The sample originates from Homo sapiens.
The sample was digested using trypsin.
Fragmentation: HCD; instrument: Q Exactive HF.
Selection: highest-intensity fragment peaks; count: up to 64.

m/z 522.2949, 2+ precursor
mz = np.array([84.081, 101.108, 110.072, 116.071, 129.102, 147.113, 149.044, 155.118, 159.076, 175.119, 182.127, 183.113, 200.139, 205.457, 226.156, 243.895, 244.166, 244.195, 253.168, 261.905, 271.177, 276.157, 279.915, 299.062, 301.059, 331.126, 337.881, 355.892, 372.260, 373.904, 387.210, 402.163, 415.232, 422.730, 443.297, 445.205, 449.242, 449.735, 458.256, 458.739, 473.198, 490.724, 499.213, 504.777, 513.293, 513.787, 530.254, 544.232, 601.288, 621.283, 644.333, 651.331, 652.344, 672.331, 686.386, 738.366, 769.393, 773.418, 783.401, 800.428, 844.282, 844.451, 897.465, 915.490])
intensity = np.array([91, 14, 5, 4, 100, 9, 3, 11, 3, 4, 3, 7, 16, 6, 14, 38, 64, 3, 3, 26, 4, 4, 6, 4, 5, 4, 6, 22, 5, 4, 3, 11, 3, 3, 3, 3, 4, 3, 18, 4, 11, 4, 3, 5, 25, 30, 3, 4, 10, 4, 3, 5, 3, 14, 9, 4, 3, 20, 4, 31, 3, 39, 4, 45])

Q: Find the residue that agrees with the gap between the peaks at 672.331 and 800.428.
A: A difference of 128.097 is observed; it matches lysine (K), residue mass 128.095.

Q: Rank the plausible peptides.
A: KAASGE[+57.0215]AKPK (0.90)

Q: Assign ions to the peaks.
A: [(84.081, "imm(K-17)"), (101.108, "a1"), (129.102, "y1-18"), (147.113, "y1"), (159.076, "internal AS"), (182.127, "b2-18"), (183.113, "b2-17"), (200.139, "b2"), (226.156, "y2-18"), (244.166, "y2"), (253.168, "b3-18"), (271.177, "b3"), (331.126, "internal SGE[+57.0215]"), (372.260, "y3"), (387.210, "y7^2+"), (402.163, "internal ASGE[+57.0215]"), (415.232, "b5"), (422.730, "y8^2+"), (443.297, "y4"), (449.242, "b9^2+"), (449.735, "y9-17^2+"), (513.293, "precursor-18^2+"), (513.787, "precursor-17^2+"), (601.288, "b6"), (644.333, "a7"), (672.331, "b7"), (686.386, "y6"), (773.418, "y7"), (783.401, "b8-17"), (800.428, "b8"), (844.451, "y8"), (915.490, "y9")]

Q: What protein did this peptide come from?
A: Histone H1.4 (H1-4, P10412), residues 110 to 119; it is shared, with other genes numbering 2.

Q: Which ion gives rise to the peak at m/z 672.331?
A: m/z 672.331, ion b7, the first 7 residues (KAASGEA), charge 1+.

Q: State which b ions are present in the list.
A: b2, b3, b5, b6, b7, b8 and b9.

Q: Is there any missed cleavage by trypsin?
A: No cut occurred after K1, so the count is 1.